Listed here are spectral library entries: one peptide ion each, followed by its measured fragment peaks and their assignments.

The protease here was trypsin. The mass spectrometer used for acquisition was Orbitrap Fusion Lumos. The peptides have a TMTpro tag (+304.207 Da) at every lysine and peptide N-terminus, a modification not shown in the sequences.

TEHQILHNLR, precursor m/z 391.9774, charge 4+
110.071	93	immonium H
149.023	73	?
167.034	18	?
175.119	21	y1
200.147	10	?
214.156	9	?
226.816	71	?
226.832	19	?
229.145	10	?
233.590	9	?
251.046	9	?
252.050	14	?
270.156	29	y4^2
288.203	19	y2
305.214	71	tag ion
336.686	26	b3^2
344.201	19	y8^3
345.199	50	?
357.067	51	?
374.272	17	?
386.717	25	?
388.253	15	?
400.715	100	b4^2
402.245	65	y3
406.262	39	b1
434.257	10	?
438.263	13	?
438.758	6	y7-NH3^2
443.259	8	?
451.319	11	?
457.257	17	b5^2
507.309	8	a2
513.794	7	b6^2
517.295	8	b2-H2O
522.276	13	y4-NH3
522.358	17	?
523.884	7	?
535.305	51	b2
539.305	49	y4
652.391	33	y5
672.362	29	b3
714.833	7	?
745.430	11	?
765.474	14	y6
893.527	12	y7
905.982	7	?
Confidence: 99%

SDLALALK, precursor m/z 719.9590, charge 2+
136.075	22	?
226.815	44	?
226.831	28	?
229.092	9	?
230.169	36	?
243.408	4	?
305.214	31	tag ion
325.149	6	?
328.161	4	?
329.144	11	?
339.127	7	?
363.241	4	?
364.250	4	a1
378.266	4	?
388.288	7	?
392.246	16	b1
406.262	10	?
407.228	8	?
418.299	8	?
451.319	78	y1
453.567	4	?
477.152	6	?
505.330	5	?
507.272	68	b2
534.318	4	?
536.300	4	?
537.301	28	?
545.341	6	?
564.402	61	y2
596.349	5	?
620.358	37	b3
622.392	9	?
633.390	6	?
634.432	4	?
635.440	53	y3
649.384	15	?
650.385	71	?
663.397	8	a4
691.393	88	b4
710.894	60	?
748.522	38	y4
776.482	7	a5
785.456	13	?
804.477	80	b5
812.451	7	?
813.448	66	?
818.490	10	?
819.561	21	y5
875.515	87	b6
883.477	8	?
884.484	71	?
932.645	28	y6
988.599	44	b7
997.569	8	?
1006.617	4	?
1047.669	10	y7
1134.701	9	?
1209.749	21	?
1265.773	10	?
1277.784	32	?
1281.788	75	?
1282.652	10	?
1283.801	100	?
1362.672	4	?
Confidence: 99%

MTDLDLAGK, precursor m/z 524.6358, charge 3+
120.080	10	?
201.123	5	int DL-CO
213.086	1	?
217.082	3	int TD
226.815	10	?
226.831	5	?
229.118	7	int DL
230.170	8	?
254.674	1	y2^2
288.202	2	?
296.196	1	?
305.214	9	tag ion
312.187	2	?
317.663	2	?
338.171	2	?
344.144	3	int DLD
348.256	1	?
362.711	2	?
388.288	3	?
390.303	3	?
408.258	3	a1
409.208	1	?
418.297	15	?
431.718	1	?
436.255	15	b1
451.319	32	y1
491.280	4	?
507.337	5	?
508.341	89	y2
519.290	3	b2-H2O
537.301	7	b2
562.313	10	?
579.378	44	y3
592.363	3	?
623.367	6	?
630.377	18	?
647.404	2	?
651.326	4	?
652.328	73	b3
675.399	7	?
692.462	4	y4
724.414	3	?
727.425	3	?
728.430	3	?
737.417	2	a4
749.452	1	?
765.412	9	b4
777.441	5	?
798.466	1	?
799.470	2	?
807.488	1	y5
808.459	1	?
848.485	1	?
862.431	2	b5-H2O
878.495	1	?
879.428	3	?
880.438	100	b5
993.525	2	b6
Confidence: 99%